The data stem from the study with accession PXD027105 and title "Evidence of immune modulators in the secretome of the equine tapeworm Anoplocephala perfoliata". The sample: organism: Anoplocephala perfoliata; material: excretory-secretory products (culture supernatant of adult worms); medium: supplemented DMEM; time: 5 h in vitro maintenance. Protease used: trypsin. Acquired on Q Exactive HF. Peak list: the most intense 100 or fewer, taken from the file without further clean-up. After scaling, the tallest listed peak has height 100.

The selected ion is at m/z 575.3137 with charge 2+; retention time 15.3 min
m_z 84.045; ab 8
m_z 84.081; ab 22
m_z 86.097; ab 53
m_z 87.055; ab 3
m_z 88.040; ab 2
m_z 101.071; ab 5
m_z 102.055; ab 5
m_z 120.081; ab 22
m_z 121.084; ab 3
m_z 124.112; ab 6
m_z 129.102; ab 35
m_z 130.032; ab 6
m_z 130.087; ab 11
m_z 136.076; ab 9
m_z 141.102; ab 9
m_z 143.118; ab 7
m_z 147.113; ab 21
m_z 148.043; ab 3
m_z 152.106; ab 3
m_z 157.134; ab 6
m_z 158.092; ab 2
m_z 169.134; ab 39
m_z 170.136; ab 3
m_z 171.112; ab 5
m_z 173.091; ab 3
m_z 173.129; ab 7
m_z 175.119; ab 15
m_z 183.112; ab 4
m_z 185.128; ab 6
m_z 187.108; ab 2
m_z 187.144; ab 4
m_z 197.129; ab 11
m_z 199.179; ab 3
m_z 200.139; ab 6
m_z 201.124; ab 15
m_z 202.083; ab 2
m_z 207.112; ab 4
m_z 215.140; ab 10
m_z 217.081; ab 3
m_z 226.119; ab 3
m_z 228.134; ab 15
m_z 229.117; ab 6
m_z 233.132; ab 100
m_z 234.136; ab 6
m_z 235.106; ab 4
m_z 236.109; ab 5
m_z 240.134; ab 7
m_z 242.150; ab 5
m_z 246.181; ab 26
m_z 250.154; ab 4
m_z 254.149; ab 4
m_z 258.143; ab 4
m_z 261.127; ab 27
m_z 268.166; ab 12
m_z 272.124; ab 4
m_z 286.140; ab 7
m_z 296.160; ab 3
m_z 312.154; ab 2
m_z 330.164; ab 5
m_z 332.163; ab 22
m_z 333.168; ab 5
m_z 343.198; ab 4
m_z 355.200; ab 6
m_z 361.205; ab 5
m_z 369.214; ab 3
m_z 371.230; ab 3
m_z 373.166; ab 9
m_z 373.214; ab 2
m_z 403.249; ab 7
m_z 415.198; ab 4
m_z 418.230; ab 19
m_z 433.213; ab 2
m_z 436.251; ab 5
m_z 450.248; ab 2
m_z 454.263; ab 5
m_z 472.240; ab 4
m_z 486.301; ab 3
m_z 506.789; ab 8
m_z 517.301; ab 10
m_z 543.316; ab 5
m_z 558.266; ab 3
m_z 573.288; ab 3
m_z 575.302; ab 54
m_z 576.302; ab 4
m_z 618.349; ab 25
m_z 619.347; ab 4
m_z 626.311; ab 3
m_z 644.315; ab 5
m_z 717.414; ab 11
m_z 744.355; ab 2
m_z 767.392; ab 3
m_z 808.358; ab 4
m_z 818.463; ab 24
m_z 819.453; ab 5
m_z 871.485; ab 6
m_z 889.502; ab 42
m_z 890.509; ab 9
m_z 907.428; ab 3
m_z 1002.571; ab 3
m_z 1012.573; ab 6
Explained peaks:
147.113: y1
246.181: y2
361.205: y3
418.230: y4
517.301: y5
618.349: y6
717.414: y7
818.463: y8
889.502: y9
261.127: b2
332.163: b3
433.213: b4
129.102: y1-H2O
130.087: y1-NH3
343.198: y3-H2O
871.485: y9-H2O
436.251: y9-H2O²⁺
197.129: b2-CH4SO
268.166: b3-CH4SO
369.214: b4-CH4SO
415.198: b4-H2O
233.132: a2
543.316: prec-CH4SO²⁺
157.134: int IA-CO
173.091: int AT
173.129: int TV-CO
183.112: int TV-H2O
185.128: int IA
201.124: int TV
240.134: int TVG-H2O
258.143: int TVG
272.124: int VGD
84.081: immonium K-NH3
86.097: immonium L/I
88.040: immonium D
234.136: a2 isotope
333.168: b3 isotope
619.347: y6 isotope
890.509: y9 isotope
Sequence: M[Oxidation]IATVTVGDVK
Conf.: 0.99
PTMs: oxidation on M1
Elemental formula: C49H88N12O17S
Mass error: +1.5 ppm
Matched intensity: 60%
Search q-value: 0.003
Measured neutral mass: 1148.613 Da